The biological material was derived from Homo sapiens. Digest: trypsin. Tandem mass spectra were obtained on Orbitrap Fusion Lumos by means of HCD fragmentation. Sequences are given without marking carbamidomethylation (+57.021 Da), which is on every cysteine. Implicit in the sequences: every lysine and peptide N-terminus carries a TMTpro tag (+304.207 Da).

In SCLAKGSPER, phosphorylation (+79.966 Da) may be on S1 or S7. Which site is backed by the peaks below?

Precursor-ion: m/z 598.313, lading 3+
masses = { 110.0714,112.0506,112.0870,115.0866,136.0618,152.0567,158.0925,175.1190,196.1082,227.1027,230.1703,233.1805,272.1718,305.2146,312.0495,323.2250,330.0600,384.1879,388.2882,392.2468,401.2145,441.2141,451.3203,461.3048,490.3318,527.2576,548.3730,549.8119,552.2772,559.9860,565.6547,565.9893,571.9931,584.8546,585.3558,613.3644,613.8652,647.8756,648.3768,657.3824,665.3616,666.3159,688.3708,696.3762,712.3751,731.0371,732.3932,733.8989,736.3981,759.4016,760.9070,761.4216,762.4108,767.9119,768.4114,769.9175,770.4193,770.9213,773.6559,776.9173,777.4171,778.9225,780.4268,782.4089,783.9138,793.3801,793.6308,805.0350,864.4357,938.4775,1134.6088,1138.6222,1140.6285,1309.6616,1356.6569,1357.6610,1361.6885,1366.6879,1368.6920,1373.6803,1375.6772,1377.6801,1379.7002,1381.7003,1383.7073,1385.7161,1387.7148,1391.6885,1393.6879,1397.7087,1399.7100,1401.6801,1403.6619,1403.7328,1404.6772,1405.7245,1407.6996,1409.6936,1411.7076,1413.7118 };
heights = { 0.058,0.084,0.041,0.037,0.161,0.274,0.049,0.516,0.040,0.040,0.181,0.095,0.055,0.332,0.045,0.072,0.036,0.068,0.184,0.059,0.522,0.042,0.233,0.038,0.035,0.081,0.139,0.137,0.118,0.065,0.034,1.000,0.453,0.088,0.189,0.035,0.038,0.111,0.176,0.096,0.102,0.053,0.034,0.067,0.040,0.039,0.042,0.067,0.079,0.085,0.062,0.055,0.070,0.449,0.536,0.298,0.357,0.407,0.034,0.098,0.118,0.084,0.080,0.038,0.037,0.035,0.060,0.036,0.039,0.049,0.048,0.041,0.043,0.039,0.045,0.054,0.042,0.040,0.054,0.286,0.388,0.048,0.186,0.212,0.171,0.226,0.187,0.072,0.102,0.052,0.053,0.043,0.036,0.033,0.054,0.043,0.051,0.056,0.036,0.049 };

The position is S7, as in SCLAKGS[+79.9663]PER. Localization to S7 is in line with b2 at 552.2772, b5++ at 584.8546 and b3 at 665.3616; localization to S1 is not.

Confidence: 99%
Matched peaks:
112.0870	R-NH3 immonium
158.0925	y1-NH3
175.1190	y1
305.2146	tag ion
384.1879	y3-NH3
392.2468	b1
401.2145	y3
527.2576	y5-H3PO4
552.2772	b2
565.6547	p-H3PO4+++
584.8546	b5++
613.3644	b6++
613.8652	b6++ M+1
647.8756	b7-H3PO4++
648.3768	b7-H3PO4++ M+1
665.3616	b3
736.3981	b4
1401.6801	y9